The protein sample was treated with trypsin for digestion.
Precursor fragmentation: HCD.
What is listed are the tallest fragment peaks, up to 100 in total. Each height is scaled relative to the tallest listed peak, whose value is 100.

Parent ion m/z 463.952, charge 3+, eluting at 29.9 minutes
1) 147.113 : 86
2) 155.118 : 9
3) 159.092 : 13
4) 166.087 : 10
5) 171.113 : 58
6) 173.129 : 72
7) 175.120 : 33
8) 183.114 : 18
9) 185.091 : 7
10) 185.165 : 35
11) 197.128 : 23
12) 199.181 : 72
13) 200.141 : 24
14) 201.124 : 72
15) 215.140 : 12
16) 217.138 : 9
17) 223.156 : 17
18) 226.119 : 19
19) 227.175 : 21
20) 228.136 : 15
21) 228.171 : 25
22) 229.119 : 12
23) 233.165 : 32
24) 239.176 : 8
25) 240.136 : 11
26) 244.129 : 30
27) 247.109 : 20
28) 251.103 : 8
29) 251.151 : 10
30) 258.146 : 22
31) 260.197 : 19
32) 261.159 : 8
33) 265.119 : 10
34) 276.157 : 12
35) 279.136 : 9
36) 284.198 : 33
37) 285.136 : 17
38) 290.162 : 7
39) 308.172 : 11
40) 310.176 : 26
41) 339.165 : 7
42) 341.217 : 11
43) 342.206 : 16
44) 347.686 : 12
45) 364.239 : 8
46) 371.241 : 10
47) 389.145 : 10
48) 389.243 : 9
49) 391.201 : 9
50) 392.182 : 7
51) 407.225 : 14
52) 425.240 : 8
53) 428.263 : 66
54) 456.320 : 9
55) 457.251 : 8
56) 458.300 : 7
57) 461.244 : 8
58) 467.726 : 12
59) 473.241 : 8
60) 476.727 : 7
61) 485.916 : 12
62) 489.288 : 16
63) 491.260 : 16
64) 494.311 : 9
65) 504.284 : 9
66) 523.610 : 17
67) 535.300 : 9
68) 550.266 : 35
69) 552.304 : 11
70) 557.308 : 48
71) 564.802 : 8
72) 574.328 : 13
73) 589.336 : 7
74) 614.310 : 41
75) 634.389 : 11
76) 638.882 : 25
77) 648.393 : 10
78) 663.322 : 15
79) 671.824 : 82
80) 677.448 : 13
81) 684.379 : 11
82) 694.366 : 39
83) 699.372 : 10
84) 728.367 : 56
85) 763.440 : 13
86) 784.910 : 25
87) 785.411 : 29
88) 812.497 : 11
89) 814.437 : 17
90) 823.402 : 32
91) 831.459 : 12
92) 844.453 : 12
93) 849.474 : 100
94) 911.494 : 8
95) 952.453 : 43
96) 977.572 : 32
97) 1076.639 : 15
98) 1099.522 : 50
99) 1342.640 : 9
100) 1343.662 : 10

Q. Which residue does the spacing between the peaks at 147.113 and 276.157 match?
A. Spacing 129.044 -> glutamate (E), residue mass 129.043.

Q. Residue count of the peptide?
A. Residue count: 12.

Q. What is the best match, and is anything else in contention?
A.
1. LSIVKPSIYLEK (secure)

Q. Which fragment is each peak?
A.
| m/z | ion |
|---|---|
| 147.113 | y1 +K |
| 276.157 | y2 +E |
| 389.243 | y3 +L |
| 552.304 | y4 +Y |
| 849.474 | y7 +PSI |
| 425.240 | y7 2+ |
| 977.572 | y8 +K |
| 489.288 | y8 2+ |
| 1076.639 | y9 +V |
| 638.882 | y11 2+ +SI |
| 201.124 | b2 +LS |
| 258.146 | y2-H2O |
| 831.459 | y7-H2O |
| 183.114 | b2-H2O |
| 173.129 | a2 |
| 461.244 | int. PSIY |
| 574.328 | int. PSIYL |
Probable second peptide in the scan: IGILIDKFEEHEGPVR (4+), giving b2 171.113, y1 175.120, b3 284.198, y3 371.241, y4 428.263, y5 557.308, y6 694.366, y8 952.453, y9 1099.522, y11 1342.640